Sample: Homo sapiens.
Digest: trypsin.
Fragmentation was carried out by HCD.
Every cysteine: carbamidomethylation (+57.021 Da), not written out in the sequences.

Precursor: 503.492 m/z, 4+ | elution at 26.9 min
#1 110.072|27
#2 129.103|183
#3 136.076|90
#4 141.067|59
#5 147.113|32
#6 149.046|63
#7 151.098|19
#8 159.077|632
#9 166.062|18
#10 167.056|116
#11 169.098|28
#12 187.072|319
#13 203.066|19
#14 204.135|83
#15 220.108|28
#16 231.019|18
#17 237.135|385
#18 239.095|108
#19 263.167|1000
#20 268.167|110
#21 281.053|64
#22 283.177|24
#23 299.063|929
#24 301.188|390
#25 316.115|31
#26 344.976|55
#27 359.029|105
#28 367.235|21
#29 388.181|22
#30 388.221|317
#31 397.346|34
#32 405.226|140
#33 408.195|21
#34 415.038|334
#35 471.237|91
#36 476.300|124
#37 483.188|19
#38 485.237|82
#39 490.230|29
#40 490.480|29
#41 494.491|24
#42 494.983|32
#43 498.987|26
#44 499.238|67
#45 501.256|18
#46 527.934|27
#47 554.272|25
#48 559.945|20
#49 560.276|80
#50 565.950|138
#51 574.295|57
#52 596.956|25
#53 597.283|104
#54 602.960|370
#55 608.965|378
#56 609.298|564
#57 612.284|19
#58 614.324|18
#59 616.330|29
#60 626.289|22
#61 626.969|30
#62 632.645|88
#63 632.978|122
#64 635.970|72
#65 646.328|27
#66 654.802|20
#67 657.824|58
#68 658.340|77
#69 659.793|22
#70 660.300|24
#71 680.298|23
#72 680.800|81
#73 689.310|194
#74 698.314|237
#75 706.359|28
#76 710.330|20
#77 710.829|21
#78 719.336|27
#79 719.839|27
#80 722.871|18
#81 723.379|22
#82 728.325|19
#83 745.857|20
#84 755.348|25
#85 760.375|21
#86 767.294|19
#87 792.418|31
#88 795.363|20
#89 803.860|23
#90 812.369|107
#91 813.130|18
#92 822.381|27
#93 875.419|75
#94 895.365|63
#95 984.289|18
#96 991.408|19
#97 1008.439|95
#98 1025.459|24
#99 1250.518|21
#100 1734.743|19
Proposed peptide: DAENHEAQLKN(+0.98)GSLDSPGK, 0.99
Mods: deamidation on N11; Chemical formula: C82H131N25O34; Calculated monoisotopic mass: 2009.9290 Da; Taxon: Homo sapiens; Precursor neutral mass: 2009.939 Da
Peak labels: imm(H) 110.072 | y(1)-H2O 129.103 | y(1) 147.113 | y(3)^2 151.098 | a(2) 159.077 | b(2) 187.072 | y(2) 204.135 | y(3)-H2O 283.177 | y(3) 301.188 | b(3) 316.115 | int(KN(+0.98)GS) 388.181 | y(4) 388.221 | y(5)-H2O 485.237 | parent-H2O^4 498.987 | parent-NH3^4 499.238 | y(15)^3 527.934 | y(16)^3 565.950 | y(17)^3 608.965 | y(17)^3 13C 609.298 | y(12)-NH3^2 614.324 | y(6) 616.330 | b(11)^2 626.289 | y(18)^3 632.645 | y(18)^3 13C 632.978 | b(12)^2 654.802 | b(13)-H2O^2 689.310 | b(13)^2 698.314 | y(14)^2 722.871 | y(14)^2 13C 723.379 | b(14)-H2O^2 745.857 | b(7) 767.294 | b(15)-NH3^2 803.860 | b(15)^2 812.369 | y(9) 875.419 | b(8) 895.365 | b(9)-NH3 991.408 | b(9) 1008.439